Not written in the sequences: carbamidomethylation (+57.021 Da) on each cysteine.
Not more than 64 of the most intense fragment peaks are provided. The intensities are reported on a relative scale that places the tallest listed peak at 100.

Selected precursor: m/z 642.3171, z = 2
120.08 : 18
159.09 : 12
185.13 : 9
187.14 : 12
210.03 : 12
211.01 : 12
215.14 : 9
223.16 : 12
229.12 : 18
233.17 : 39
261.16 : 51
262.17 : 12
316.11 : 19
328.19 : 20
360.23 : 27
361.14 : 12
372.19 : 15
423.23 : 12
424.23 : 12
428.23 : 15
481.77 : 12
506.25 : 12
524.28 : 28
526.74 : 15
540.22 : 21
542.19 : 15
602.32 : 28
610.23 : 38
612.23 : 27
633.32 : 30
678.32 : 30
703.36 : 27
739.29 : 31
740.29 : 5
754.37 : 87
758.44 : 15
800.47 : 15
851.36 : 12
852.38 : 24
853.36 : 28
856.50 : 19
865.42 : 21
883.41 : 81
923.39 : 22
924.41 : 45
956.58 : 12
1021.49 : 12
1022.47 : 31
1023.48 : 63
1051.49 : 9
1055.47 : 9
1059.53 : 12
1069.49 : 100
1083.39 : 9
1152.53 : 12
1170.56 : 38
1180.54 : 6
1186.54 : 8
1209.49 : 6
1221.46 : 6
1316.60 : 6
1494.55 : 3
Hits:
* LTWETETTFR, 99%
Elemental formula: C58H86N14O19; Precursor mass error: +0.2 ppm; Cleavages seen: 6 of 9; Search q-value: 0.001
Ion assignments:
120.08 → imm. F
159.09 → imm. W
187.14 → a2
215.14 → b2
423.23 → y3
524.28 → y4
526.74 → y8-NH3^2+
633.32 → prec-H2O^2+
754.37 → y6
883.41 → y7
1051.49 → y8-H2O
1069.49 → y8
1152.53 → y9-H2O
1170.56 → y9

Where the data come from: In terms of species, the sample is from Sus scrofa domesticus. The sample: material: spermatozoa. Cleavage enzyme: trypsin. Which instrument? TripleTOF 5600.